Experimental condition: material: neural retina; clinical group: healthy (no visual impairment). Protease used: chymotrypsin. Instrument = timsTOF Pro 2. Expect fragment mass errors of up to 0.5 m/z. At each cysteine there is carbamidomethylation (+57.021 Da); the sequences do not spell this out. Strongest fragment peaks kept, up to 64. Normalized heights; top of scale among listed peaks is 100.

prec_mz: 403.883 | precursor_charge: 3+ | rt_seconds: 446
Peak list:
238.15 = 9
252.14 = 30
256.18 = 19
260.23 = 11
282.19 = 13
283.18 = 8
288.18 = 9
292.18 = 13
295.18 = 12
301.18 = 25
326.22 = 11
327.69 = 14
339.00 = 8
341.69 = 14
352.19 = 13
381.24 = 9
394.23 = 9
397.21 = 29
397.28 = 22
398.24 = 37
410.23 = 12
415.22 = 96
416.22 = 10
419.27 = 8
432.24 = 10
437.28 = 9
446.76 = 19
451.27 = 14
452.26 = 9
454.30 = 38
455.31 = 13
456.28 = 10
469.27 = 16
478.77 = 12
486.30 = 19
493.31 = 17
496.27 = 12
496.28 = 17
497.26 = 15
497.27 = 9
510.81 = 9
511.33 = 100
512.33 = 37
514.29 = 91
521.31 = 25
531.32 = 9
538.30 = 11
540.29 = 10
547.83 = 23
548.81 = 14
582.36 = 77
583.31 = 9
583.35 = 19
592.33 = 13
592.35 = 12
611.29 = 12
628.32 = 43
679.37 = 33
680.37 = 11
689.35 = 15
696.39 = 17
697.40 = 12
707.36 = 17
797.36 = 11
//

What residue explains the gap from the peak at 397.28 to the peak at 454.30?
With a residue mass of 57.02, glycine (G) matches the gap of 57.02.

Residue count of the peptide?
12 residues in total.

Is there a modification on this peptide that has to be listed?
No.

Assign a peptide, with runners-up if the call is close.
1. DGKNVNAGGHKL - 99%

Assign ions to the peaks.
260.23 y2; 301.18 b3; 397.28 y3; 415.22 b4; 416.22 b4 M+1; 437.28 y4-NH3; 454.30 y4; 493.31 y5-H2O; 496.28 b5-H2O; 511.33 y5; 512.33 y5 M+1; 514.29 b5; 547.83 y11++; 582.36 y6; 583.31 y6 M+1; 628.32 b6; 696.39 y7

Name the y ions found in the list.
y2, y3, y4, y5, y6, y7 and y11.